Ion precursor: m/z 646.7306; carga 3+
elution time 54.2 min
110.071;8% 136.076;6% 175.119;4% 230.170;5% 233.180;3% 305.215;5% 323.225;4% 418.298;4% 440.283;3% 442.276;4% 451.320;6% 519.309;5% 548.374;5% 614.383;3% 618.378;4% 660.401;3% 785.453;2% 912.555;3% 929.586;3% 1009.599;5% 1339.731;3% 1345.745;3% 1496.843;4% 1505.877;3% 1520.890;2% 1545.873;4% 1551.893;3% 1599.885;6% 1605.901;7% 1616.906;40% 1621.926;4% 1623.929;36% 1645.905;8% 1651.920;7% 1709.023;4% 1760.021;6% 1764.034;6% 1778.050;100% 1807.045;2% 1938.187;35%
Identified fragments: {"y1": 451.320, "y2": 614.383, "y5": 912.555, "y6": 1009.599, "y10": 1520.890, "b1": 418.298, "b3": 660.401, "b5": 929.586, "precursor": 1938.187, "immonium Y": 136.076, "whole tag": 305.215}
Peptide: [TMTpro]-LNQIRPGLQYK[TMTpro]
ID confidence: 0.90
Modified residues: a TMTpro tag on the N-terminus and a TMTpro tag on K11
Formula: C76[13C]14H150N20[15N]4O22
Calculated mass: 1937.1708 Da
Mass error: -0.4 ppm
Backbone bonds with an ion: 6 of 10
Organism: Rattus norvegicus
Order taken from the database: N2-Q3, I4-R5, G7-Q9

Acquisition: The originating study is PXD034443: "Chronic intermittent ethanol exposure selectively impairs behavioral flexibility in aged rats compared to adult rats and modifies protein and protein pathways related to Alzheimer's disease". Species of origin: Rattus norvegicus. Recorded for this sample: material: hippocampus; time: aged (70 weeks old at start); tmt mix: ethanol gavage and water gavage rats; fraction: 20. Digested with trypsin. The spectra were recorded on Q Exactive HF.